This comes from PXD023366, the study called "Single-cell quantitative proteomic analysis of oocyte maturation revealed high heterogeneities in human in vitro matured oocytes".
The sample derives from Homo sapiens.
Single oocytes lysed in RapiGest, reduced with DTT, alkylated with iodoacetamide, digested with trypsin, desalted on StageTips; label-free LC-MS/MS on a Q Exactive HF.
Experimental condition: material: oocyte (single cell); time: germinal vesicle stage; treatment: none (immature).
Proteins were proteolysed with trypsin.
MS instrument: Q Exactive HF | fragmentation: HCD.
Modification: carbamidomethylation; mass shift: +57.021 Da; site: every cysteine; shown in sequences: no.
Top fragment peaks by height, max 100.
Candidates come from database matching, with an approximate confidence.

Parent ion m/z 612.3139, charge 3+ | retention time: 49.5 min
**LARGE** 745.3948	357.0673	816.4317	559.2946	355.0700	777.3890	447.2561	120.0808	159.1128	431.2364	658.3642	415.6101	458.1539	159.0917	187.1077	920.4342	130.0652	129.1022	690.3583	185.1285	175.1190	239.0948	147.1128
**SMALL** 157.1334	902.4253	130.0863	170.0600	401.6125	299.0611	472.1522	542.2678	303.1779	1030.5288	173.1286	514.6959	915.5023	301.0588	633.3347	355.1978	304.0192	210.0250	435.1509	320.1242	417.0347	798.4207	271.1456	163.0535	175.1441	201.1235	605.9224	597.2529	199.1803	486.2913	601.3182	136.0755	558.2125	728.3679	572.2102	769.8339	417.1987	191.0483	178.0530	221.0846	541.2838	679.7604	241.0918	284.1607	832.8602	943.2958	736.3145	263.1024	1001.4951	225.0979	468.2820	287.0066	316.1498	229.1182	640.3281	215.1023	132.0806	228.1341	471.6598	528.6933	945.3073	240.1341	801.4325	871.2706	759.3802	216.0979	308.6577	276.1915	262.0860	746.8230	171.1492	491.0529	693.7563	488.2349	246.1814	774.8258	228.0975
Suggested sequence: IATSLDGFDVASVQQQR
Confidence: 99%
Other contenders: nothing close
Elemental formula: C78H127N23O28
Calculated monoisotopic mass: 1833.9221 Da
Precursor mass error: -1.2 ppm
Intensity explained: 40%
Cleavages seen: 12 of 16
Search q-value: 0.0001
From protein: Perilipin-3 (PLIN3, O60664)
Assignments:
Imm-F 120.0808
a2+ 157.1334
y1+ 175.1190
b2+ 185.1285
y2+ 303.1779
int SLD 316.1498
int DGF 320.1242
b4-H2O+ 355.1978
int TSLD 417.1987
y3+ 431.2364
int DGFD 435.1509
b5-H2O+ 468.2820
b5+ 486.2913
y4-H2O+ 541.2838
y4-NH3+ 542.2678
y4+ 559.2946
b6+ 601.3182
b7-H2O+ 640.3281
y5+ 658.3642
y6-NH3+ 728.3679
y6+ 745.3948
y7-H2O+ 798.4207
y7+ 816.4317
b9-H2O+ 902.4253
y8+ 915.5023
b9+ 920.4342
b10-H2O+ 1001.4951
y9+ 1030.5288